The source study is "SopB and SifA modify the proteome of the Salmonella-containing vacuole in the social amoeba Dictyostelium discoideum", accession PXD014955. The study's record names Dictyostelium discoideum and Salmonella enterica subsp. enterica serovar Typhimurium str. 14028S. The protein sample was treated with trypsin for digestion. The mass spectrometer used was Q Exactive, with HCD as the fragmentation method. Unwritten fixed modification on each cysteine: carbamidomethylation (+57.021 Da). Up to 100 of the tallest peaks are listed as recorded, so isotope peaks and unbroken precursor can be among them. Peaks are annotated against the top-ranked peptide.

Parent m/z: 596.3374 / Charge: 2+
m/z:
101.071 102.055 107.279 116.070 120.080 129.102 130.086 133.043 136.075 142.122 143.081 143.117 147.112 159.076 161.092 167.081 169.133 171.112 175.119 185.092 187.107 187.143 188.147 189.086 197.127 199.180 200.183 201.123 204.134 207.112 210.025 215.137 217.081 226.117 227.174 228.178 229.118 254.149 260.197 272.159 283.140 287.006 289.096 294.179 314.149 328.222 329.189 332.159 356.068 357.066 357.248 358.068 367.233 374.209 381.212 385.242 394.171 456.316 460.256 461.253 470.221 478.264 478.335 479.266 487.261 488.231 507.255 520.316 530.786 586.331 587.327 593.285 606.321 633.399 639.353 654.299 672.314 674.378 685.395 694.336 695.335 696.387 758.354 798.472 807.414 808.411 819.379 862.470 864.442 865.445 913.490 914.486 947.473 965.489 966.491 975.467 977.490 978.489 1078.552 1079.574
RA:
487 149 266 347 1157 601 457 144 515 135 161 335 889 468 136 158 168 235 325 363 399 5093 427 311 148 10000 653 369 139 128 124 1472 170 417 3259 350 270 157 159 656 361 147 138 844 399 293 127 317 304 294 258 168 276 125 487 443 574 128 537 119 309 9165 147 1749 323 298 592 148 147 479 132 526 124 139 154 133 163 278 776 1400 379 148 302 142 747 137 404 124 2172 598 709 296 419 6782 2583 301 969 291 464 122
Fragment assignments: 120.08 (imm F); 129.10 (y1-H2O); 130.09 (y1-NH3); 143.12 (int(GL-CO)); 147.11 (y1); 159.08 (int(TG)); 167.08 (int(PS-H2O)); 171.11 (int(GL)); 185.09 (int(PS)); 187.14 (int(IT-CO)); 188.15 (int(IT-CO) iso1); 189.09 (int(TD-CO)); 197.13 (int(IT-H2O)); 199.18 (a2); 200.18 (a2 iso1); 215.14 (int(IT)); 217.08 (int(TD)); 227.17 (b2); 228.18 (b2 iso1); 254.15 (int(ITG-H2O)); 272.16 (int(ITG)); 294.18 (y2); 314.15 (int(PSF-H2O)); 328.22 (b3); 332.16 (int(PSF)); 357.25 (a4); 367.23 (b4-H2O); 381.21 (y3); 385.24 (b4); 460.26 (y4-H2O); 478.26 (y4); 479.27 (y4 iso1); 530.79 (y10-H2O++); 593.29 (y5); 694.34 (y6); 695.34 (y6 iso1); 696.39 (b7-H2O); 807.41 (y7); 808.41 (y7 iso1); 864.44 (y8); 865.45 (y8 iso1); 947.47 (y9-H2O); 965.49 (y9); 966.49 (y9 iso1)
Candidates, best first: {"IITGLTDPSFK": "high"}
Modified residues: none | Elemental formula: C55H90N12O17 | Calculated monoisotopic mass: 1190.6547 Da | Precursor mass error: +4.7 ppm | Share of listed intensity explained: 79% | Neutral mass: 1190.660 Da | Order not shown by the fragments: none